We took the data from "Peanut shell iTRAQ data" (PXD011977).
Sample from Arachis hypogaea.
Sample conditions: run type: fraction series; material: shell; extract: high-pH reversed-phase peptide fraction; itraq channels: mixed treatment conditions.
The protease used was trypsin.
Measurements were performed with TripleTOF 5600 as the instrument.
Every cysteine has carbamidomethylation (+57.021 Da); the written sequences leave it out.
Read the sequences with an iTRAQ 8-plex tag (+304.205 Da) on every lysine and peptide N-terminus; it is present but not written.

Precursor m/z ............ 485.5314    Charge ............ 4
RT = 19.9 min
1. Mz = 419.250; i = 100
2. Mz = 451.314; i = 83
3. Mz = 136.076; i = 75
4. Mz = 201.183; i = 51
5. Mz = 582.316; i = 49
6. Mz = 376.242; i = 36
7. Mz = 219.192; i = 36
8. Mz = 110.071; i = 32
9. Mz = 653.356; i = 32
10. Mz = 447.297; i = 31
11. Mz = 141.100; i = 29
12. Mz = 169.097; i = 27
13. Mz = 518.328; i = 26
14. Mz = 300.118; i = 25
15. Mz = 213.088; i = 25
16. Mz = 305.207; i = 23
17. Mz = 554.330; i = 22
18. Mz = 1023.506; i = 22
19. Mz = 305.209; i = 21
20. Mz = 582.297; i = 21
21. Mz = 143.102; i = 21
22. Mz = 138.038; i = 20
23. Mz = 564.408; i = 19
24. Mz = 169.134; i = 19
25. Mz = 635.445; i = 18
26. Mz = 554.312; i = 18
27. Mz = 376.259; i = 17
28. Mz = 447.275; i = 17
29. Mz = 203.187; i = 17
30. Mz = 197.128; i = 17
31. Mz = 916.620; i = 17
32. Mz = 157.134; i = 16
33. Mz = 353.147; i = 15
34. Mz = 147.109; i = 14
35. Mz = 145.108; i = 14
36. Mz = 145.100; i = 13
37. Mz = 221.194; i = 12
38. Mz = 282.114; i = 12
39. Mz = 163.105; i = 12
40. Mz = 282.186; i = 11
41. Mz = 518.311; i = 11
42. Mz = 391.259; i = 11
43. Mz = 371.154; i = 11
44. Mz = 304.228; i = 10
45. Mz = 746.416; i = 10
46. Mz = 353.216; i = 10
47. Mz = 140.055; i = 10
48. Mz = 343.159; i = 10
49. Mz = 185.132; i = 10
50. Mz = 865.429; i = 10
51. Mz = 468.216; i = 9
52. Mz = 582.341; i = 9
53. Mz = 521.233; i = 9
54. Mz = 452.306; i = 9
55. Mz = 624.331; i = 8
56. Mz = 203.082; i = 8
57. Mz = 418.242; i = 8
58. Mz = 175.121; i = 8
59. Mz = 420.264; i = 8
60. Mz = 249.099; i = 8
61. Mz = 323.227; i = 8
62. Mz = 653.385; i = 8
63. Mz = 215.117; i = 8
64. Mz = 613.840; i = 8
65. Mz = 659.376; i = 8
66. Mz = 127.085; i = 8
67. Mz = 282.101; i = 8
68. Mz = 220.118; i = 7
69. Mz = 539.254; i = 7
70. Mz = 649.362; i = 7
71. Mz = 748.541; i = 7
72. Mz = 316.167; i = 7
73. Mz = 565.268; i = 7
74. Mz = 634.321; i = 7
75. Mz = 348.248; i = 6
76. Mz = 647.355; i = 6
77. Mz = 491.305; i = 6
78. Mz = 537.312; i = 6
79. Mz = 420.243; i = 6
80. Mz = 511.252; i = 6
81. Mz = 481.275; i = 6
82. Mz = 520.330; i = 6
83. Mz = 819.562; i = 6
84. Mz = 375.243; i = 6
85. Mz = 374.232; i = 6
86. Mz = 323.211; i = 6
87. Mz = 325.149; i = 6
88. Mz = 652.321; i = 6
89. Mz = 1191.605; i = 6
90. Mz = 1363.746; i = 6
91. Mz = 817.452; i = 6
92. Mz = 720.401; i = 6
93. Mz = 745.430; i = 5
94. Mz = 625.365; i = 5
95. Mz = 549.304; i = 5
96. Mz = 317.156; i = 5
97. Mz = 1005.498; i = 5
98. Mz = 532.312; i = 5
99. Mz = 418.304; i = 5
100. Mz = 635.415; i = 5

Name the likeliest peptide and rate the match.
NYAPDSAPALAIK, 99%

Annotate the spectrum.
419.25: b1 | 451.31: y1 | 136.08: Imm-Y | 582.32: b2 | 653.36: b3 | 300.12: internal PDS | 554.33: a2 | 1023.51: b7 | 564.41: y2 | 635.45: y3 | 916.62: y6 | 391.26: a1 | 371.15: internal APDS | 353.22: internal APAL | 865.43: b5 | 481.28: parent-NH3++++ | 819.56: y5 | 1191.61: b9 | 625.37: a3 | 1005.50: b7-H2O

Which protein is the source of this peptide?
Photosystem I reaction center subunit III (Ahy_B04g069805, A0A444ZDN0), residues 104 to 116; number of other genes with the same peptide: 1.

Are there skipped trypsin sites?
None.

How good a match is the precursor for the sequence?
By calculation the m/z is 485.5332, which means an error of -3.7 ppm.

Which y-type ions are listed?
y1, y2, y3, y5 and y6.